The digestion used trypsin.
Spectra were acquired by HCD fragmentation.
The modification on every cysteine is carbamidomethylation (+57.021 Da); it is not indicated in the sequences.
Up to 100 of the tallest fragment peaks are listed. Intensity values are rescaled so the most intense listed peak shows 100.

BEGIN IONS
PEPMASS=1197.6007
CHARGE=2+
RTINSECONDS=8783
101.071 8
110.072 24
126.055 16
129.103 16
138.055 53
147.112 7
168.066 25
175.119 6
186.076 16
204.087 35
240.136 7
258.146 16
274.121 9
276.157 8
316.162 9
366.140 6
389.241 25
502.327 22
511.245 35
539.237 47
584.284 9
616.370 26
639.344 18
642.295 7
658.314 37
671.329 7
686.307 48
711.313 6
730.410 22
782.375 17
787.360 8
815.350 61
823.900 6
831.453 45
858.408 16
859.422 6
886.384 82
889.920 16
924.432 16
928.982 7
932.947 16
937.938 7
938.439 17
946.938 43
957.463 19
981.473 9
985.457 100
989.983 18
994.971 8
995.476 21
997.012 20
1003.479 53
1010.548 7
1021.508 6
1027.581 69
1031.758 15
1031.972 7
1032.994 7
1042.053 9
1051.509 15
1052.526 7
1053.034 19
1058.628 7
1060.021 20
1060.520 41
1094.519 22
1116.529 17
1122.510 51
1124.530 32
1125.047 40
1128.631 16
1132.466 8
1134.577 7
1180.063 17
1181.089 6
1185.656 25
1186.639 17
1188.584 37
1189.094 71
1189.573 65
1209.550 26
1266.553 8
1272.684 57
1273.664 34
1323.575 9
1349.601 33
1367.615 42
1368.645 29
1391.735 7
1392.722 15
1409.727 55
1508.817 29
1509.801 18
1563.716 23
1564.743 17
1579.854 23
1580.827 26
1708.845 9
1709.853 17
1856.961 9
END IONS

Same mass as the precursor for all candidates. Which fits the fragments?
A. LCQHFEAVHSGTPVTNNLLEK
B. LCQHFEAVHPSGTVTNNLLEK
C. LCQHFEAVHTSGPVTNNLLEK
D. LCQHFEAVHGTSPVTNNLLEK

A, that is, LCQHFEAVHSGTPVTNNLLEK.

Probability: 99%
Matched peaks:
101.071	imm(Q)
110.072	imm(H)
129.103	y1-H2O
147.112	y1
258.146	y2-H2O
274.121	b2
276.157	y2
389.241	y3
502.327	y4
511.245	a4
539.237	b4
616.370	y5
639.344	internal-PVTNNL
658.314	a5
686.307	b5
730.410	y6
782.375	b14++
787.360	a6
815.350	b6
823.900	b15-H2O++
831.453	y7
886.384	b7
889.920	b16++
937.938	b17-H2O++
938.439	b17-NH3++
946.938	b17++
957.463	a8
985.457	b8
994.971	b18-NH3++
997.012	y18++
1003.479	b18++
1010.548	y9-NH3
1027.581	y9
1051.509	b19-NH3++
1052.526	y19-NH3++
1060.021	b19++
1060.520	b19++ M+1
1094.519	a9
1122.510	b9
1124.530	b20++
1128.631	y10
1185.656	y11
1188.584	precursor-H2O++
1189.094	precursor-NH3++
1209.550	b10
1266.553	b11
1272.684	y12
1349.601	b12-H2O
1367.615	b12
1391.735	y13-H2O
1392.722	y13-NH3
1409.727	y13
1508.817	y14
1563.716	b14
1579.854	y15